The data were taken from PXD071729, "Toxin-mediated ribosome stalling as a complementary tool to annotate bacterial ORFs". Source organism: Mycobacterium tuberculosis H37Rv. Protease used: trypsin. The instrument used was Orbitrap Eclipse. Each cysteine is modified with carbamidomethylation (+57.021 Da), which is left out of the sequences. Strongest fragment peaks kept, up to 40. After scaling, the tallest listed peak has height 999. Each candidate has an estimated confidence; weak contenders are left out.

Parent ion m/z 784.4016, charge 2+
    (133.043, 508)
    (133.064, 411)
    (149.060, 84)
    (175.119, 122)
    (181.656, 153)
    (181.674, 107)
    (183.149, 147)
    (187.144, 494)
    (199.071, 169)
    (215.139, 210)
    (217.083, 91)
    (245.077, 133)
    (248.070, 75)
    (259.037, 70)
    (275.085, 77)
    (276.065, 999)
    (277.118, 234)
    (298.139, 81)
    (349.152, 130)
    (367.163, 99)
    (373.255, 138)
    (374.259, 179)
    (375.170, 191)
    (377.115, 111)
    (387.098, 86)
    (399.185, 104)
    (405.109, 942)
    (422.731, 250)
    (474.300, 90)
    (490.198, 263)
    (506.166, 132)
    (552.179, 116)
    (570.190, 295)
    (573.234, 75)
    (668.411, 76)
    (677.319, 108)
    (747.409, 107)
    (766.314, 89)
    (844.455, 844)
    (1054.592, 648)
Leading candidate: (pyro)-QVSSEPLPTGDVTVR [90%]
PTMs: cyclisation to pyroglutamate on the N-terminus | Elemental formula: C67H110N18O25 | Share of listed intensity explained: 24% | Backbone bonds with an ion: 6 of 14 | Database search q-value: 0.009 | Taxon: Mycobacterium tuberculosis | Measured neutral mass: 1566.789 Da
Explained peaks: y1 (175.119), b3 (298.139), b4-H2O (367.163), y8++ (422.731), y4 (474.300), y7 (747.409), y8 (844.455), y10 (1054.592)